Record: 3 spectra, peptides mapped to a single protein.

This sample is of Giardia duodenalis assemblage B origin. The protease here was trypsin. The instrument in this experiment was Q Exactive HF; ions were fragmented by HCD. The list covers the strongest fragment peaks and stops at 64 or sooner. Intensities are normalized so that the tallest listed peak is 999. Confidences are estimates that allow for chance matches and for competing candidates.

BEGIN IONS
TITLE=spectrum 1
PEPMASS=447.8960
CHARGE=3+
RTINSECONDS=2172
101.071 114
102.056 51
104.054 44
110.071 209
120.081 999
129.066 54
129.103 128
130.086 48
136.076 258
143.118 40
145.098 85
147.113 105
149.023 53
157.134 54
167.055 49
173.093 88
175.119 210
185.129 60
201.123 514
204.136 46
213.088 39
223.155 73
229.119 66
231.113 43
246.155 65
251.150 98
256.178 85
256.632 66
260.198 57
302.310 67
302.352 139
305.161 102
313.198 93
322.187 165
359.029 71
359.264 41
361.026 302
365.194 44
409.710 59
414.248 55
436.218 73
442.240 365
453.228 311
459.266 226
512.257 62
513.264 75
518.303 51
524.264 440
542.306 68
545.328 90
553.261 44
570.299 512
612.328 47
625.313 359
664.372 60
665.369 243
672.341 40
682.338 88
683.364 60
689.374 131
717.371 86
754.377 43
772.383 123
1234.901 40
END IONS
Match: RVGEQFTAMFR, very strong, 99%
Assignments: 101.071: imm(Q), 102.056: imm(E), 104.054: imm(M), 120.081: b(2)-NH3²⁺, 145.098: int TA-CO, 173.093: int TA, 175.119: y(1), 256.178: b(2), 305.161: y(2)-NH3, 313.198: b(3), 322.187: y(2), 409.710: b(7)²⁺, 414.248: a(4), 442.240: b(4), 453.228: y(3), 524.264: y(4), 542.306: a(5), 570.299: b(5), 625.313: y(5), 689.374: a(6), 717.371: b(6), 754.377: y(6)-H2O, 772.383: y(6)

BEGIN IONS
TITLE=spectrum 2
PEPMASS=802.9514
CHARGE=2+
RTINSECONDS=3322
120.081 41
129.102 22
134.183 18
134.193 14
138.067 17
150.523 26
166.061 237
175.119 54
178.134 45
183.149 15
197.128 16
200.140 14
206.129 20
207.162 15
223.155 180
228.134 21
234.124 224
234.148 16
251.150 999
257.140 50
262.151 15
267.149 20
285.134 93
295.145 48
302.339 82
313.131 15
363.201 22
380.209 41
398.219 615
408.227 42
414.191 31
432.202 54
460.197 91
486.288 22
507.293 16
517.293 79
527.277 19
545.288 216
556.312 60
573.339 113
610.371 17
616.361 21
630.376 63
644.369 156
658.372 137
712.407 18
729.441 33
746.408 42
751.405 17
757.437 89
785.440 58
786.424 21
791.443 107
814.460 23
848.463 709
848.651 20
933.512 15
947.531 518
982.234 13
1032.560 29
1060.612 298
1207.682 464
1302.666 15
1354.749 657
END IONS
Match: LHFFLVGFAPLTSR, very strong, 99%
Assignments: 120.081: imm(F), 175.119: y(1), 223.155: a(2), 251.150: b(2), 257.140: int HF-CO, 262.151: y(2), 267.149: int FF-CO, 285.134: int HF, 295.145: int FF, 363.201: y(3), 380.209: b(3)-H2O, 398.219: b(3), 408.227: int FFL, 432.202: int HFF, 507.293: int FFLV, 517.293: a(4), 527.277: b(4)-H2O, 545.288: b(4), 556.312: y(5)-NH3, 573.339: y(5), 630.376: a(5), 644.369: y(6), 658.372: b(5), 729.441: a(6), 746.408: y(13)²⁺, 757.437: b(6), 791.443: y(7), 814.460: b(7), 848.463: y(8), 947.531: y(9), 1032.560: b(9), 1060.612: y(10), 1207.682: y(11), 1354.749: y(12)

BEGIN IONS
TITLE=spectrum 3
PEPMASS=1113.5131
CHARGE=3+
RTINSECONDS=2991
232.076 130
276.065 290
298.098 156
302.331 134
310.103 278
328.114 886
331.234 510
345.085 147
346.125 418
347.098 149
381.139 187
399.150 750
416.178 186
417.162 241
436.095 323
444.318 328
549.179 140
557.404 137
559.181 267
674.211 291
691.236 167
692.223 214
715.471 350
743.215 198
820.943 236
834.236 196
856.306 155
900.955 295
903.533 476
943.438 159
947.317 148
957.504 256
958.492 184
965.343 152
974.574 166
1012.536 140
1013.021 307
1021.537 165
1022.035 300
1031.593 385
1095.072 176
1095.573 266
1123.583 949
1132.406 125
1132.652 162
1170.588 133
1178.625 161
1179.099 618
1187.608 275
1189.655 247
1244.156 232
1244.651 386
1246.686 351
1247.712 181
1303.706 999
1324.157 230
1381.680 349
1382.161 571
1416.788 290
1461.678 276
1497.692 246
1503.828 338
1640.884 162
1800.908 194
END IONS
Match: ESEAC[+57.0215]DC[+57.0215]LQGFQIC[+57.0215]HSLGGGTGAGMGTLLIAK, very strong, 99%
Assignments: 232.076: int AC[+57.0215], 276.065: int C[+57.0215]D, 298.098: int C[+57.0215]H, 328.114: b(3)-H2O, 331.234: y(3), 346.125: b(3), 399.150: b(4)-H2O, 417.162: b(4), 436.095: int C[+57.0215]DC[+57.0215], 444.318: y(4), 549.179: int C[+57.0215]DC[+57.0215]L, 557.404: y(5), 559.181: b(5)-H2O, 674.211: b(6)-H2O, 692.223: b(6), 715.471: y(7), 820.943: y(18)²⁺, 834.236: b(7)-H2O, 900.955: y(19)²⁺, 903.533: y(9), 947.317: b(8)-H2O, 957.504: y(20)²⁺, 965.343: b(8), 974.574: y(10), 1012.536: y(21)-H2O²⁺, 1013.021: y(21)-NH3²⁺, 1021.537: y(21)²⁺, 1022.035: y(21)²⁺ M+1, 1031.593: y(11), 1095.072: y(22)²⁺, 1095.573: y(22)²⁺ M+1, 1123.583: y(23)²⁺, 1132.406: b(10)-H2O, 1132.652: y(12), 1179.099: y(24)-NH3²⁺, 1187.608: y(24)²⁺, 1189.655: y(13), 1244.156: y(25)²⁺, 1244.651: y(25)²⁺ M+1, 1246.686: y(14), 1303.706: y(15), 1324.157: y(26)²⁺, 1381.680: y(27)²⁺, 1416.788: y(16), 1461.678: y(28)²⁺, 1503.828: y(17), 1640.884: y(18), 1800.908: y(19)

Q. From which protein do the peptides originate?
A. Tubulin beta chain (QR46_4886, A0A132NM57).

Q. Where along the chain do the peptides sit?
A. ESEACDCLQGFQICHSLGGGTGAGMGTLLIAK (123-154), LHFFLVGFAPLTSR (263-276), RVGEQFTAMFR (380-390).

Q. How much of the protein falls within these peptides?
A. 57 of its 447 residues (13%).